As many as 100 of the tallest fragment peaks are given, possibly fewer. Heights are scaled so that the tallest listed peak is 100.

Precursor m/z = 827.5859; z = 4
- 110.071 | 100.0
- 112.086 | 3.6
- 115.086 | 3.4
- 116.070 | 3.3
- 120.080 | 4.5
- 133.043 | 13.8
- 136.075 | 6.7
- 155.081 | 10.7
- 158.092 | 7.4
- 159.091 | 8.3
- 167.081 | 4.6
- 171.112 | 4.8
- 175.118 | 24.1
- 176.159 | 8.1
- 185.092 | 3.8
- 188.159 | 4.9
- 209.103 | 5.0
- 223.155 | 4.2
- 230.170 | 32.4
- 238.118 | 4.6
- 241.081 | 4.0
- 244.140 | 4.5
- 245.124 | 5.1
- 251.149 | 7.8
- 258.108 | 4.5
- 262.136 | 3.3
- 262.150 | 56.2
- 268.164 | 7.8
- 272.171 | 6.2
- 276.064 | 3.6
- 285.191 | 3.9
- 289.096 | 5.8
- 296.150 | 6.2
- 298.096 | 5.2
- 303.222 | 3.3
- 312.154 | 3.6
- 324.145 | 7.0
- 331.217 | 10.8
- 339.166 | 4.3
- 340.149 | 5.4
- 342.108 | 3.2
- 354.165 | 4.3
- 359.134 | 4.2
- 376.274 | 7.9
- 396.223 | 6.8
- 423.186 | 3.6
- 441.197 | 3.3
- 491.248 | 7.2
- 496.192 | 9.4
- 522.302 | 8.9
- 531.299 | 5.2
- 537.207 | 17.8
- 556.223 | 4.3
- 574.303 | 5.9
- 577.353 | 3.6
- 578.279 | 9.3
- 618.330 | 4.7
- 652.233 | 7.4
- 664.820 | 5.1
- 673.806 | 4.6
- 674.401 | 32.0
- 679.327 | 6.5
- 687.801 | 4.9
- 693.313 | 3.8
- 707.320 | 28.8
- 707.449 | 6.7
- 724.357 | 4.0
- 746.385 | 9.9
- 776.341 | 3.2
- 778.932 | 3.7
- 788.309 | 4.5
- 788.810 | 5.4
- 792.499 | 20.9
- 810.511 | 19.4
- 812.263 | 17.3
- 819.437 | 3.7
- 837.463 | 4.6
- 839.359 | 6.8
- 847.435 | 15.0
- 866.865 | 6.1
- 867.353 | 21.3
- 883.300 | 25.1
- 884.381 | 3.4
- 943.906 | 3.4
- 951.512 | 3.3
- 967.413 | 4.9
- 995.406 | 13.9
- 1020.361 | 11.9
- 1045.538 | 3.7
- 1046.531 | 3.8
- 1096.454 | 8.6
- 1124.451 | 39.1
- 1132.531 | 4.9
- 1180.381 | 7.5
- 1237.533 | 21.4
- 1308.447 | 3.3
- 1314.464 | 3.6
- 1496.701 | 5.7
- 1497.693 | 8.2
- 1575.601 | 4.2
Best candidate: (+229.16)-TC(+57.02)SEC(+57.02)QELHWGDPGLQC(+57.02)HAC(+57.02)DC(+57.02)DSR
ID confidence: 99%
Modifications: a TMT 6/10/11-plex tag on the N-terminus, carbamidomethylation on C2, carbamidomethylation on C5, carbamidomethylation on C17, carbamidomethylation on C20 and carbamidomethylation on C22
Matched intensity: 69%
From protein: Laminin subunit beta-2 (LAMB2, P55268)
Location: 1124-1148
Order taken from the database: W10-D12, P13-G14, C22-D23
Peaks accounted for:
imm(H)	110.07
imm(R-NH3)	112.09
imm(C(cam))	133.04
PG internal	155.08
y1-NH3+	158.09
imm(W)	159.09
GL internal	171.11
y1+	175.12
HA internal	209.10
LH-CO internal	223.16
cleaved tag	230.17
y2-H2O+	244.14
y2-NH3+	245.12
LH internal	251.15
QE internal	258.11
y2+	262.15
PGL internal	268.16
C(+57.02)D internal	276.06
C(+57.02)Q internal	289.10
HW-CO internal	296.15
C(+57.02)H internal	298.10
a1+	303.22
HW internal	324.15
b1+	331.22
WGD internal	359.13
PGLQ internal	396.22
b2+	491.25
HWGD internal	496.19
y4+	537.21
b3+	578.28
y5+	652.23
a4+	679.33
b9++	687.80
PGLQC(+57.02)H internal	693.31
b4+	707.32
y13++	788.31
y13++ isotope	788.81
y6+	812.26
a5+	839.36
b12++	866.87
b5+	867.35
y7+	883.30
b14++	943.91
a6+	967.41
b6+	995.41
y8+	1020.36
a7+	1096.45
b7+	1124.45
y9+	1180.38
b8+	1237.53
y10+	1308.45
y13+	1575.60

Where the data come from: Species sampled: Homo sapiens. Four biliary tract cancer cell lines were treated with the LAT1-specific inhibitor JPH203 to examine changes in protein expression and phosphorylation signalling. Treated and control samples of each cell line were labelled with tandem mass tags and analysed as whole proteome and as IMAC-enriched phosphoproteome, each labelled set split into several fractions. Sample conditions: strain: KKU-100; material: biliary tract cancer cells; extract: whole proteome. Cleaved with trypsin. The data come from Q Exactive.